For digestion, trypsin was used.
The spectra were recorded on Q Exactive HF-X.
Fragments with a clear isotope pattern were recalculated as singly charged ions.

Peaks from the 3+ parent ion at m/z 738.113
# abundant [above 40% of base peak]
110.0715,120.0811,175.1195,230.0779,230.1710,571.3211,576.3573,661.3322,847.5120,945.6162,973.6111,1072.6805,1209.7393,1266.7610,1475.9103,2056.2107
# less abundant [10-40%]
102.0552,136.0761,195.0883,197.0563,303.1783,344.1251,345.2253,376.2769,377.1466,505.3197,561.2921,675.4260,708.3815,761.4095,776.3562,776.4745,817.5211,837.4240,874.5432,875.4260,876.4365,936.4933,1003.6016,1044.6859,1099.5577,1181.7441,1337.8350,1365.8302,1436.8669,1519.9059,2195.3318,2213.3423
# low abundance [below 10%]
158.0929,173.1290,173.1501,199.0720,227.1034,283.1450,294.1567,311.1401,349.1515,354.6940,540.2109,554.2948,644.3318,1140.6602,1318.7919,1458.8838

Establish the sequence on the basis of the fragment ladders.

The neutral mass is 2211.317 Da for the 3+ precursor at m/z 738.113.

With water plus a proton (19.018) as the starting point, the y ladder from the C-terminus reads:
y1 376.2769: +357.2591 = K(+229.16)
y2 505.3197: +129.0428 = E
y3 576.3573: +71.0376 = A
y4 675.4260: +99.0687 = V
y5 776.4745: +101.0485 = T
y6 847.5120: +71.0375 = A
y 1003.6016: +156.0896 = perhaps R, or G + V (order unknown)
y 1140.6602: +137.0586 = H
Going from the last y ion to the whole peptide (MH+): 1071.66 = an open gap

b-ion series, N-terminus onward, starting at 1.007 (a proton):
b 817.5211: +816.5138 = an open gap
b 874.5432: +57.0221 = G
b 973.6111: +99.0679 = V
b 1072.6805: +99.0694 = V
b 1209.7393: +137.0588 = H
b 1266.7610: +57.0217 = G
b 1365.8302: +99.0692 = V
b 1436.8669: +71.0367 = A

From these steps alone: [816.5138]GVVHGVATVAEK(+229.16).

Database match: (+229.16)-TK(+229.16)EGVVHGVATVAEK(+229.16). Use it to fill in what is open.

- (+229.16)-TK(+229.16)E: calculated 816.511, observed 816.5138
Calculated mass 2211.320 Da; observed 2211.317 Da.

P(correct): 0.99
Peak identities:
mz,ion
376.2769,y1
505.3197,y2
576.3573,y3
675.4260,y4
776.4745,y5
847.5120,y6
1003.6016,y8
1140.6602,y9
817.5211,b3
874.5432,b4
973.6111,b5
1072.6805,b6
1209.7393,b7
1266.7610,b8
1365.8302,b9
1436.8669,b10
1519.9059,b11-H2O
945.6162,a5
1044.6859,a6
1181.7441,a7
1337.8350,a9
294.1567,internal VHG
102.0552,imm E
110.0715,imm H
230.1710,intact tag